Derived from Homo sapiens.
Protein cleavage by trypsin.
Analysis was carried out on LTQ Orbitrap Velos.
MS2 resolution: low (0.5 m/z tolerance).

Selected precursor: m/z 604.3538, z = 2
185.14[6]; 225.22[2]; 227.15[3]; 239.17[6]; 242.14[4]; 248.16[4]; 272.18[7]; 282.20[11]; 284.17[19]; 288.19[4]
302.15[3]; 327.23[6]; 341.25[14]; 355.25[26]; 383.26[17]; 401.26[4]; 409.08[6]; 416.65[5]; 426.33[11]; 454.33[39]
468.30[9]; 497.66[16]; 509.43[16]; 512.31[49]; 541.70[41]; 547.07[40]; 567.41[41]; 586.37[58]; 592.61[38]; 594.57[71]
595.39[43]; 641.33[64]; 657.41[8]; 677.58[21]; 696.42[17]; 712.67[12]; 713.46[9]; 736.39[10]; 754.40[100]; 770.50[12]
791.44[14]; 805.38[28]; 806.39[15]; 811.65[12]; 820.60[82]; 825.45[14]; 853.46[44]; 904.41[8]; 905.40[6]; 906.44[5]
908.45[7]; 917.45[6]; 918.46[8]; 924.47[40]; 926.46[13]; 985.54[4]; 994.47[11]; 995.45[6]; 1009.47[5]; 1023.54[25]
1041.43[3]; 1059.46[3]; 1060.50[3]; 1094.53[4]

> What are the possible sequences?
IAVAVLEETTR[Label:13C(6)] - 99%

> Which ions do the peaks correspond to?
185.14 b2, 282.20 y2, 284.17 b3, 327.23 a4, 355.25 b4, 383.26 y3, 426.33 a5, 454.33 b5, 512.31 y4, 567.41 b6, 641.33 y5, 696.42 b7, 736.39 y6-H2O, 754.40 y6, 825.45 b8, 853.46 y7, 908.45 b9-H2O, 924.47 y8, 926.46 b9, 1009.47 b10-H2O, 1023.54 y9, 1094.53 y10

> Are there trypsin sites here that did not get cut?
Zero.

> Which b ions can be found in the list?
b2, b3, b4, b5, b6, b7, b8 and b9.